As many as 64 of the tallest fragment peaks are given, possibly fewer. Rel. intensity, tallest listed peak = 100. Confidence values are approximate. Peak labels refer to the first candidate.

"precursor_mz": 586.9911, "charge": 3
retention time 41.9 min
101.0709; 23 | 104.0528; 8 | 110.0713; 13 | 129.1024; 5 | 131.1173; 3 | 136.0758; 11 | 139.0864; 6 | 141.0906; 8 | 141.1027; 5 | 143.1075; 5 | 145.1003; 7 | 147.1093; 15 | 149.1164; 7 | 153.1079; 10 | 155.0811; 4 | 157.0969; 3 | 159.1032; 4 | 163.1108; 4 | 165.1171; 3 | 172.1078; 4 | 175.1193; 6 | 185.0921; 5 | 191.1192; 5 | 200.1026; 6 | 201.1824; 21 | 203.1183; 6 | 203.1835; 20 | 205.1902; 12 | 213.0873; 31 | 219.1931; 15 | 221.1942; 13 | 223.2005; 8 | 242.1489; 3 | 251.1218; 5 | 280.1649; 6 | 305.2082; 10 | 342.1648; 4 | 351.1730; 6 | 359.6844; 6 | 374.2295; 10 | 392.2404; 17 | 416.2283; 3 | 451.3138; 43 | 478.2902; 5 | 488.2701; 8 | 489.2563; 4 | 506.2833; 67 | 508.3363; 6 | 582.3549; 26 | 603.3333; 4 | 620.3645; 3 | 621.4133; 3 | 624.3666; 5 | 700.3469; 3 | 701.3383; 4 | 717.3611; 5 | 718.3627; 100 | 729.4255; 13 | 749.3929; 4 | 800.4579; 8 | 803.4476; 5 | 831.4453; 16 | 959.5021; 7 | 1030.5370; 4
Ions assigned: 451.3138 -> y1 +K[+304.2054], 582.3549 -> y2 +M, 729.4255 -> y3 +F, 800.4579 -> y4 +A, 392.2404 -> b1 +[+304.2054]-S, 506.2833 -> b2 +N, 603.3333 -> b3 +P, 718.3627 -> b4 +D, 831.4453 -> b5 +I, 959.5021 -> b6 +Q, 1030.5370 -> b7 +A, 488.2701 -> b2-H2O, 489.2563 -> b2-NH3, 700.3469 -> b4-H2O, 701.3383 -> b4-NH3, 478.2902 -> a2, 803.4476 -> a5, 172.1078 -> int(QA-CO), 185.0921 -> int(PD-CO), 200.1026 -> int(QA), 213.0873 -> int(PD), 242.1489 -> int(IQ), 101.0709 -> immonium Q, 104.0528 -> immonium M, 305.2082 -> tag ion
Peptide: [+304.2054]-SNPDIQAFMK[+304.2054]
Confidence in the match: confident, 99%
PTMs: an iTRAQ 8-plex tag on the N-terminus and an iTRAQ 8-plex tag on K10; Elemental formula: C64[13C]14H127N19[15N]2O22S; Calculated mass: 1757.9596 Da; Share of listed intensity explained: 60%; Cleavages seen: 9 of 9; Taxon: Capra hircus

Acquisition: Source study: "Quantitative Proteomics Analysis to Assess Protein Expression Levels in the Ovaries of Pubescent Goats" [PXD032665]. The sample comes from Capra hircus. The sample: strain: Anhui white goat; material: ovary; itraq mix: prepubertal and pubertal ovaries. The proteins had been digested by trypsin. The data come from Q Exactive HF.